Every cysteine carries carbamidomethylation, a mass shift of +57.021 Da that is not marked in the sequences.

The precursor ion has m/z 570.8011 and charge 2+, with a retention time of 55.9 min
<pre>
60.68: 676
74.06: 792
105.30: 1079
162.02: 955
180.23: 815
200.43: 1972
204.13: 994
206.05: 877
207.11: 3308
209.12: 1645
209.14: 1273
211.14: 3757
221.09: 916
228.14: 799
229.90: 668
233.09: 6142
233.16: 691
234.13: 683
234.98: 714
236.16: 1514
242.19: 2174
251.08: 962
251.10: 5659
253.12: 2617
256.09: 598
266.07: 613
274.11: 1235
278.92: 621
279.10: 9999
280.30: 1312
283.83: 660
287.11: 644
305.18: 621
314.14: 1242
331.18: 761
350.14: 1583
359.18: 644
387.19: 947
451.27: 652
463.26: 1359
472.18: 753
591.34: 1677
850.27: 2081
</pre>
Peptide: YDASLKPLSF
Confidence: low
Neutral mass: 1139.588 Da
Marked peaks:
- b2, 279.10
- a2, 251.10
- y2, 253.12
- b3, 350.14
- y4, 463.26
- internal DAS, 274.11
- internal DASL, 387.19
- internal DAS-18, 256.09

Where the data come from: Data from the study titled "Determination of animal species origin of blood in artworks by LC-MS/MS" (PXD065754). The protease here was trypsin. Instrument used: timsTOF HT.